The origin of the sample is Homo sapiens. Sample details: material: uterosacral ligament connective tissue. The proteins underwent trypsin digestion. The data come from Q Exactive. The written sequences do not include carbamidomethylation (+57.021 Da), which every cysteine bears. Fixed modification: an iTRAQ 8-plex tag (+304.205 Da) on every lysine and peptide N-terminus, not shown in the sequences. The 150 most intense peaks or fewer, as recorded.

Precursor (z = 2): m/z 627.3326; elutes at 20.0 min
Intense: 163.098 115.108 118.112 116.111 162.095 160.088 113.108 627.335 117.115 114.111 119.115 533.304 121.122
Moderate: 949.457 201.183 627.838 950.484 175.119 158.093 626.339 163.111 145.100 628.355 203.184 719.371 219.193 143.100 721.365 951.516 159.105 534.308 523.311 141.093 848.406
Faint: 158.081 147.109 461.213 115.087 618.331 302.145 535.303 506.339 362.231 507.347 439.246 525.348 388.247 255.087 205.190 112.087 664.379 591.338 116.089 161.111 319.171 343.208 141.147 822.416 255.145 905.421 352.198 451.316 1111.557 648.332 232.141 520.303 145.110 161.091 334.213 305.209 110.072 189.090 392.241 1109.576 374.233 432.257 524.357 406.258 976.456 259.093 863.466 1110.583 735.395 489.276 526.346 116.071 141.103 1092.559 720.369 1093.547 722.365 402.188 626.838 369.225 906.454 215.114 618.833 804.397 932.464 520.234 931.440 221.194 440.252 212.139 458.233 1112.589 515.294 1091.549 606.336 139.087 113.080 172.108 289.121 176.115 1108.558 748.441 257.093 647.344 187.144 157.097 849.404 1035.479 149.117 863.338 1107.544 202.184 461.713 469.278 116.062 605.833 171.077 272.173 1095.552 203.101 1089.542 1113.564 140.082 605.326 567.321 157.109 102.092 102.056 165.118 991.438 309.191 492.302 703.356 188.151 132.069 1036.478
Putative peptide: TEADTISGR
Match confidence: firm, 99%
PTMs: only the fixed ones
Formula: C44[13C]7H88N15[15N]O20
Error: -4.7 ppm
Share of listed intensity explained: 47%
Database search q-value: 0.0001
Source protein: Olfactomedin-like protein 3 (OLFML3, Q9NRN5)
Position in protein: 78-86
Fragment annotation:
ion	m/z
Imm-E	102.056
Imm-R-NH3	112.087
reporter	113.108
reporter	114.111
reporter	115.108
reporter	116.111
reporter	117.115
reporter	118.112
reporter	119.115
reporter	121.122
y1-H2O	157.109
y1-NH3	158.093
y1	175.119
y2-NH3	215.114
y2	232.141
y3-NH3	302.145
y3	319.171
b1	406.258
y4	432.257
y5-H2O	515.294
y5	533.304
y5 isotope	534.308
b2	535.303
b3	606.336
precursor-H2O++	618.331
precursor-H2O++ isotope	618.833
precursor++	627.335
precursor++ isotope	627.838
y6	648.332
b4-H2O	703.356
y7	719.371
y7 isotope	720.369
b4	721.365
b4 isotope	722.365
b5-H2O	804.397
b5	822.416
y8	848.406
y8 isotope	849.404
Probably mixed in: SGAAPPTPPR/2 at m/z 627.86, with y2 272.173, y3 369.225, b3 520.303, y5 567.321, b4 591.338, y6 664.379